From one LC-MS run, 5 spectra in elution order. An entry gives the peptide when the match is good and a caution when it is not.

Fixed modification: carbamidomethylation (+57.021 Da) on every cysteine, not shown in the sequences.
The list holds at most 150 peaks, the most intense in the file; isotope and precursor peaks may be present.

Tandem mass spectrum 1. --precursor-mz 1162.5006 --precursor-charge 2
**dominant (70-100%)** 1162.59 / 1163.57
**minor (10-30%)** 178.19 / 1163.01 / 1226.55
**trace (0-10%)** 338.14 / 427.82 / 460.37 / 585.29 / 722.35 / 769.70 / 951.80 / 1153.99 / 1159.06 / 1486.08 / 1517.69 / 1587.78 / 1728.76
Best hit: SSYMQDSAIDSSSKDHHWSR (confidence 60%)
Measured neutral mass: 2322.987 Da
Matched peaks:
338.14 → b3
585.29 → y4
722.35 → y5
1153.99 → p-NH3++
1226.55 → y10

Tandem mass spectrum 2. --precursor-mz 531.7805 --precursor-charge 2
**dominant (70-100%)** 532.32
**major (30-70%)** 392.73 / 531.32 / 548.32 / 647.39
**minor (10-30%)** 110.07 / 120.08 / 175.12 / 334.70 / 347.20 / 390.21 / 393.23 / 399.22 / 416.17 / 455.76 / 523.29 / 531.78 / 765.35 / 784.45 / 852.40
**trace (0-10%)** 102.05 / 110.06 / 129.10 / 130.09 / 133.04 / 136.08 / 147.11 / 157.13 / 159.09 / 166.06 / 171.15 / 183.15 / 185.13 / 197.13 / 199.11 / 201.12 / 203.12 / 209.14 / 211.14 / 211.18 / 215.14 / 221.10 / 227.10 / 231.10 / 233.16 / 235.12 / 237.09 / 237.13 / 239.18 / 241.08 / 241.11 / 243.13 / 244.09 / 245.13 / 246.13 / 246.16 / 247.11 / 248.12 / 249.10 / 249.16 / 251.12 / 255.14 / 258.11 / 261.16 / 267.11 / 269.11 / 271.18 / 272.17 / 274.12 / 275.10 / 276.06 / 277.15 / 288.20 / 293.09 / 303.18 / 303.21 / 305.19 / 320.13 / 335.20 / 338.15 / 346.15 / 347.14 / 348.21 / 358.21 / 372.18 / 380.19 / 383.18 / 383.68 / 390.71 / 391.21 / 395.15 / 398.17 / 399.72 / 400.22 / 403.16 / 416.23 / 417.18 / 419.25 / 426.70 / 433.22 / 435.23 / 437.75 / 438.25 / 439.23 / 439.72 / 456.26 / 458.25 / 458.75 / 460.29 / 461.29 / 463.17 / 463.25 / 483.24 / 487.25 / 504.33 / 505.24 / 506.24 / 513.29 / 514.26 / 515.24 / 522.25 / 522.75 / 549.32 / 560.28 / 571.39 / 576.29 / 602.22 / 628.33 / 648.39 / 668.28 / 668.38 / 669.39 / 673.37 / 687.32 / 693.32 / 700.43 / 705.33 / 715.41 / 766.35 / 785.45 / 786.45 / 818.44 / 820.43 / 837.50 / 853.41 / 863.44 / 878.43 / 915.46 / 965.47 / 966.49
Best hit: FMHVLYPR (confidence 99%)
Modified residues: none | Share of listed intensity explained: 30% | Measured neutral mass: 1061.546 Da
Matched peaks:
110.07 → imm H
120.08 → imm F
136.08 → imm Y
175.12 → y1
251.12 → a2
255.14 → y2-NH3
272.17 → y2
392.73 → y6++
393.23 → y6++ 13C
398.17 → b3-H2O
416.17 → b3
417.18 → b3 13C
435.23 → y3
458.25 → y7++
458.75 → y7++ 13C
487.25 → a4
513.29 → internal HVLY
515.24 → b4
548.32 → y4
549.32 → y4 13C
628.33 → b5
647.39 → y5
648.39 → y5 13C
784.45 → y6
785.45 → y6 13C
786.45 → y6 13C2

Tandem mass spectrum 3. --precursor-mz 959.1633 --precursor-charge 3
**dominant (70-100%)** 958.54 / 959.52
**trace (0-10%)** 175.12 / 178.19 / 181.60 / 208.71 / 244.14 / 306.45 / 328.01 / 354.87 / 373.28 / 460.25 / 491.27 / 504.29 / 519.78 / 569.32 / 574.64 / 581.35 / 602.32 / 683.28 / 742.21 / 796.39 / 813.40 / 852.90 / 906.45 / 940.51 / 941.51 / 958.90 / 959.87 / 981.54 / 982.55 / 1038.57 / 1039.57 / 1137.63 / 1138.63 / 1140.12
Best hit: GPVDDINADKNISSAQIVGPGPKPEASAK (confidence 60%)
Measured neutral mass: 2874.468 Da
Matched peaks:
491.27 → y10++
519.78 → y11++
569.32 → y12++
602.32 → y6
813.40 → b16++
981.54 → y10
982.55 → y10 13C
1038.57 → y11
1039.57 → y11 13C
1137.63 → y12
1138.63 → y12 13C
1140.12 → y23++

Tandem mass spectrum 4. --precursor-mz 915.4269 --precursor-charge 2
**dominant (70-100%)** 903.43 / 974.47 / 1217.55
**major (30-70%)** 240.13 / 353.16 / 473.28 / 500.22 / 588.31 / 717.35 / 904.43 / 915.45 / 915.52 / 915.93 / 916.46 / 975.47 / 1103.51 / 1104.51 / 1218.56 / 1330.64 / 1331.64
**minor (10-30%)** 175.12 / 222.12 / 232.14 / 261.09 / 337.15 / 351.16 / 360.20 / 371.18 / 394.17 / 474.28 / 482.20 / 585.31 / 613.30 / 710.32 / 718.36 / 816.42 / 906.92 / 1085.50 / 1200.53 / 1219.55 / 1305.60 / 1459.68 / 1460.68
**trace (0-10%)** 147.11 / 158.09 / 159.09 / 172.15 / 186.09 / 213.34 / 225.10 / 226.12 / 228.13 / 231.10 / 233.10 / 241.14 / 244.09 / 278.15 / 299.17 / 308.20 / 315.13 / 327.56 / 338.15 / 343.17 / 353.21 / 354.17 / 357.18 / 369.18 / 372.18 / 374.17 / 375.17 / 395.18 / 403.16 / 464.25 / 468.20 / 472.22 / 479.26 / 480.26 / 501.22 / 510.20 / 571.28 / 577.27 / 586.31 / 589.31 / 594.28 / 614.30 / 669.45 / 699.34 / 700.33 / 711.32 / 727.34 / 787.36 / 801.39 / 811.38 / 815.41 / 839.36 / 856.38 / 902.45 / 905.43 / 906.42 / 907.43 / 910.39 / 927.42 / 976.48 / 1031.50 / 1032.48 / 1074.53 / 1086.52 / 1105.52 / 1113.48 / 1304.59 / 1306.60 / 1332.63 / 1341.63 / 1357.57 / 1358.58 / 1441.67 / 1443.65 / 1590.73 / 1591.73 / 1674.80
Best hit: [-17.0265]-QKMELNEAWEDLQGR (confidence 99%)
Modified residues: cyclisation to pyroglutamate on the N-terminus | Share of listed intensity explained: 74% | Measured neutral mass: 1828.839 Da
Matched peaks:
158.09 → y1-NH3
159.09 → imm W
175.12 → y1
186.09 → internal QG
222.12 → b2-H2O
228.13 → internal LN
232.14 → y2
233.10 → internal ME-CO
240.13 → b2
241.14 → b2 13C
244.09 → internal NE
261.09 → internal ME
299.17 → internal LQG
315.13 → internal NEA
343.17 → y3-NH3
353.16 → b3-H2O
354.17 → b3-H2O 13C
357.18 → internal ELN
360.20 → y3
371.18 → b3
372.18 → b3 13C
374.17 → internal MEL
472.22 → a4
473.28 → y4
474.28 → y4 13C
482.20 → b4-H2O
500.22 → b4
501.22 → b4 13C
571.28 → y5-NH3
585.31 → a5
586.31 → a5 13C
588.31 → y5
589.31 → y5 13C
613.30 → b5
614.30 → b5 13C
699.34 → y6-H2O
700.33 → y6-NH3
710.32 → b6-NH3
717.35 → y6
718.36 → y6 13C
727.34 → b6
839.36 → b7-NH3
856.38 → b7
903.43 → y7
904.43 → y7 13C
905.43 → y7 13C2
906.42 → p-H2O++
906.92 → p-NH3++
910.39 → b8-NH3
927.42 → b8
974.47 → y8
975.47 → y8 13C
976.48 → y8 13C2
1085.50 → y9-H2O
1086.52 → y9-H2O 13C
1103.51 → y9
1104.51 → y9 13C
1105.52 → y9 13C2
1200.53 → y10-NH3
1217.55 → y10
1218.56 → y10 13C
1219.55 → y10 13C2
1330.64 → y11
1331.64 → y11 13C
1332.63 → y11 13C2
1357.57 → b11
1358.58 → b11 13C
1441.67 → y12-H2O
1459.68 → y12
1460.68 → y12 13C

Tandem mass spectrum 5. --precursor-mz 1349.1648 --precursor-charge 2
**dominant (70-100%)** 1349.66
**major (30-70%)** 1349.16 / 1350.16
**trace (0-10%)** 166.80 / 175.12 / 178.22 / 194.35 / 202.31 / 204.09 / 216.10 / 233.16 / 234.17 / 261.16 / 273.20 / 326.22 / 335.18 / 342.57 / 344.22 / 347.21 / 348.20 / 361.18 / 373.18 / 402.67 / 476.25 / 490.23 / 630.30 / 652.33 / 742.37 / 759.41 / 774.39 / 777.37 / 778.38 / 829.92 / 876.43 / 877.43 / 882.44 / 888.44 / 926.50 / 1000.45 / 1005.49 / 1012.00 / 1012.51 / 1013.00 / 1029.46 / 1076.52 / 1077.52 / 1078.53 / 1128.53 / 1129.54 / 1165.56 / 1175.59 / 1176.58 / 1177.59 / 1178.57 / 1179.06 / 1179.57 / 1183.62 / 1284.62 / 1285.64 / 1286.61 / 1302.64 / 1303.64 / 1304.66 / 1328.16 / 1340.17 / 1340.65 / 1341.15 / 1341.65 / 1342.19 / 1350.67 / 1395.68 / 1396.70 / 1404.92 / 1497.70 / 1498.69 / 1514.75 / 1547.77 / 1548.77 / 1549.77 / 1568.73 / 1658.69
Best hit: LVEGLQGQTWAPDWVEELREADR (confidence 90%)
Modified residues: none | Share of listed intensity explained: 77% | Measured neutral mass: 2696.315 Da
Matched peaks:
175.12 → y1
361.18 → y3
490.23 → y4
759.41 → y6
888.44 → y7
926.50 → b9
1000.45 → y8-NH3
1178.57 → y20++
1179.06 → y20++ 13C
1179.57 → y20++ 13C2
1183.62 → b11
1284.62 → y10-H2O
1285.64 → y10-NH3
1302.64 → y10
1303.64 → y10 13C
1340.17 → p-H2O++
1340.65 → p-NH3++
1341.15 → p-NH3++ 13C
1341.65 → p-NH3++ 13C2
1349.16 → p++
1349.66 → p++ 13C
1350.16 → p++ 13C2
1350.67 → p++ 13C3
1395.68 → b13
1497.70 → y12-NH3
1498.69 → y12-NH3 13C
1514.75 → y12
1568.73 → y13-NH3

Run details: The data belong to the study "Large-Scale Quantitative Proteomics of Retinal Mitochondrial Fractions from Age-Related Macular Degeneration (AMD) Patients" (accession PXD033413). The sample was obtained from Homo sapiens. RPE pellets freeze/thawed, differential centrifugation to organelle-enriched fraction; surfactant cocktail extraction, precipitation, on-pellet tryptic digestion; nano-LC (65 cm C18, 180 min) Orbitrap Fusion Lumos DDA, HCD, 240k MS1 (IonStar label-free). Conditions of this sample: material: retinal pigment epithelium, organelle-enriched fraction; clinical group: no AMD (Minnesota Grading System stage 1). The peptides come from proteins digested with trypsin. The instrument was Orbitrap Fusion Lumos.